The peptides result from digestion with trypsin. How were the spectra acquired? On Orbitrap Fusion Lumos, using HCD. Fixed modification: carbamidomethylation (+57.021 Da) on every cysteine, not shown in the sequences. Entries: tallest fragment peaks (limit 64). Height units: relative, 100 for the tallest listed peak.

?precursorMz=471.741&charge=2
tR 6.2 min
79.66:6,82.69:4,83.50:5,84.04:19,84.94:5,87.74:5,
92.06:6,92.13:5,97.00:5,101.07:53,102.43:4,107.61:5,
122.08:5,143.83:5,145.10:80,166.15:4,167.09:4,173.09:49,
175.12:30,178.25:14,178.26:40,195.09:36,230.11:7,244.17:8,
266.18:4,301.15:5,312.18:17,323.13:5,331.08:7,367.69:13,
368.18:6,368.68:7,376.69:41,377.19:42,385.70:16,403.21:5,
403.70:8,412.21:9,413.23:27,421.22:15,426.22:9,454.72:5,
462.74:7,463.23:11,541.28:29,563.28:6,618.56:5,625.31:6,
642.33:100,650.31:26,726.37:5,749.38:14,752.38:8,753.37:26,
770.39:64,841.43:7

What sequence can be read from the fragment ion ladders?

The neutral mass of the precursor (m/z 471.741, 2+) is 941.467 Da.

y fragments, read from the C-terminus, starting with one water and one proton (19.018):
y1 175.12: +156.10 = R
y2 312.18: +137.06 = H
y3 413.23: +101.05 = T
y4 541.28: +128.05 = Q
y5 642.33: +101.05 = T
y6 770.39: +128.06 = Q
y7 841.43: +71.04 = A
Delta (MH+ - last y): 101.04 = T

b ladder, starting at 1.007 for a proton, read from the N-terminus:
b2 173.09: +172.08 = possibly A + T
b3 301.15: +128.06 = Q

The spectrum is assigned to TAQTQTHR, calculated mass 941.468 Da.

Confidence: 99%
Labelled peaks:
175.12: y1
312.18: y2
413.23: y3
541.28: y4
642.33: y5
770.39: y6
385.70: y6^2+
841.43: y7
421.22: y7^2+
173.09: b2
301.15: b3
625.31: y5-17
752.38: y6-18
753.37: y6-17
376.69: y6-18^2+
377.19: y6-17^2+
412.21: y7-18^2+
145.10: a2
462.74: parent-18^2+
463.23: parent-17^2+
230.11: internal QT
84.04: Q-17 immonium
101.07: Q immonium